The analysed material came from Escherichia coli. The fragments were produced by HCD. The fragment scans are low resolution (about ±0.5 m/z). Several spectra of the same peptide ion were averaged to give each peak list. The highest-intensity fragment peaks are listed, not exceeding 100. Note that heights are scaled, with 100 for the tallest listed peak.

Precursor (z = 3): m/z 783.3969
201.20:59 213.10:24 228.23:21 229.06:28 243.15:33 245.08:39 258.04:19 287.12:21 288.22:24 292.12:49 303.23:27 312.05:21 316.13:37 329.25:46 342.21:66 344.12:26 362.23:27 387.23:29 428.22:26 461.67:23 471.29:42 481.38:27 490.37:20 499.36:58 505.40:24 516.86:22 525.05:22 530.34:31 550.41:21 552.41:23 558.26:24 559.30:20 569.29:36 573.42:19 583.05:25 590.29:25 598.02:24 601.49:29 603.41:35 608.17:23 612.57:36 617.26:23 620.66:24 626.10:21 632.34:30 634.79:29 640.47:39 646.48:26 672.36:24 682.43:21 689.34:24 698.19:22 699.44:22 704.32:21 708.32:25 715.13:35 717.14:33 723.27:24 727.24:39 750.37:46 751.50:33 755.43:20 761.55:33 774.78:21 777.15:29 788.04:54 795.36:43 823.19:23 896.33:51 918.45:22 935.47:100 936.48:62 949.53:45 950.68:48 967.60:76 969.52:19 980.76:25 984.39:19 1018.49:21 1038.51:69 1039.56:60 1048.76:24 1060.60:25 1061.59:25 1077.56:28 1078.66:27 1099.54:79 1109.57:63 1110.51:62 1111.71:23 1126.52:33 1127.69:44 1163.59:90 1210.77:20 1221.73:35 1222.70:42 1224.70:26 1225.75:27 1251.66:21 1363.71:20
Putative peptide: TVGAVALDLDGNLAAATSTGGMTNK 0.99
Mods: none
Theoretical neutral mass: 2347.1689 Da
Backbone bonds with an ion: 13 of 24
Stretches of unproven order: T1-V2, G3-A4, L7-N12, T19-G20, G21-M22, T23-K25
Assigned peaks: 201.20 (b2); 243.15 (y2-H2O); 329.25 (b4); 362.23 (y3); 428.22 (b5); 481.38 (b6-H2O); 499.36 (b6); 550.41 (y5); 590.29 (y6-NH3); 620.66 (b13(2+)); 682.43 (b15-H2O(2+)); 699.44 (a8); 708.32 (y7); 727.24 (b16(2+)); 795.36 (y8); 896.33 (y9); 967.60 (y10); 1038.51 (y11); 1109.57 (y12); 1222.70 (y13)